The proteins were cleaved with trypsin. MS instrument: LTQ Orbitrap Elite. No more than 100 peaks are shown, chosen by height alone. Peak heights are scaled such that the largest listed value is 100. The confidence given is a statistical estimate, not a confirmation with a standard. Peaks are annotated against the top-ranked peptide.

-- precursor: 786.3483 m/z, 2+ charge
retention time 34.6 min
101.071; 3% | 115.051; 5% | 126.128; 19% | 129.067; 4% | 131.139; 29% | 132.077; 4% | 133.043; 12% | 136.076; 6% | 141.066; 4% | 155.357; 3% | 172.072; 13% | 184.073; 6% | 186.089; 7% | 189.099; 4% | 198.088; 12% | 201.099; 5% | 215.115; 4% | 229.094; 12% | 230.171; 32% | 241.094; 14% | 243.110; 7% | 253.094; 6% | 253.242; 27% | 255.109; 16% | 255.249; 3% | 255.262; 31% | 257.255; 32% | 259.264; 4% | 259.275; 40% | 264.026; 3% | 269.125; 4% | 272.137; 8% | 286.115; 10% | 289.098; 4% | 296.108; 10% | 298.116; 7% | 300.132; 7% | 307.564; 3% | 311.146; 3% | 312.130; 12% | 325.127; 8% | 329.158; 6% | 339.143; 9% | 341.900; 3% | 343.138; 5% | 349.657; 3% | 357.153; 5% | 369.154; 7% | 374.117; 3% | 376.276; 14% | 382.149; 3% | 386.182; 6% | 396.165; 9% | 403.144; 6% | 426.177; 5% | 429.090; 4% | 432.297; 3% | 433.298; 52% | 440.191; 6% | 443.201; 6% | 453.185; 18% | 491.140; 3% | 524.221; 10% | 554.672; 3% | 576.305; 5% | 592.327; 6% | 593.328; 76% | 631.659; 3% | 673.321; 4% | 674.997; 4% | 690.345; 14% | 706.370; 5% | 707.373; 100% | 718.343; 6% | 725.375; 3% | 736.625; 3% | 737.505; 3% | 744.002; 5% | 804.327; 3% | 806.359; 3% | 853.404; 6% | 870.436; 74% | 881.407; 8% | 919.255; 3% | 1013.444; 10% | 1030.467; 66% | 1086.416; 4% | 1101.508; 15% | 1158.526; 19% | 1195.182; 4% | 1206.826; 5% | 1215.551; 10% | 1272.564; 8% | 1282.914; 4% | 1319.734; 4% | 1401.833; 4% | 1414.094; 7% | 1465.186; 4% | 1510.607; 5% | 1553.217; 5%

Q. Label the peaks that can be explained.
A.
mz,ion
707.373,y_4
593.328,y_3
870.436,y_5
1030.467,y_6
433.298,y_2
230.171,whole tag
131.139,tag reporter
1158.526,y_8
126.128,tag reporter
453.185,b_8-H2O
1101.508,y_7
376.276,y_1
690.345,y_4-NH3
172.072,int(GGG)
133.043,imm C(cam)
229.094,int(GGGG)
1013.444,y_6-NH3
524.221,b_9-H2O
1215.551,y_9
339.143,b_6-H2O
396.165,b_7-H2O
1272.564,y_10
272.137,a_5
186.089,b_3
243.110,b_4
300.132,b_5
329.158,a_6
136.076,imm Y
853.404,y_5-NH3
115.051,int(GG)
357.153,b_6
576.305,y_3-NH3
129.067,int(GA)
289.098,int(GAC[+57.0215])
215.115,a_4
101.071,a_2

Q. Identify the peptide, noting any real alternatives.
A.
1) AGGGGGGGAC[+57.0215]YNC[+57.0215]GK[+229.1629] [99%]

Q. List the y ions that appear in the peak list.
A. y1, y2, y3, y4, y5, y6, y7, y8, y9 and y10.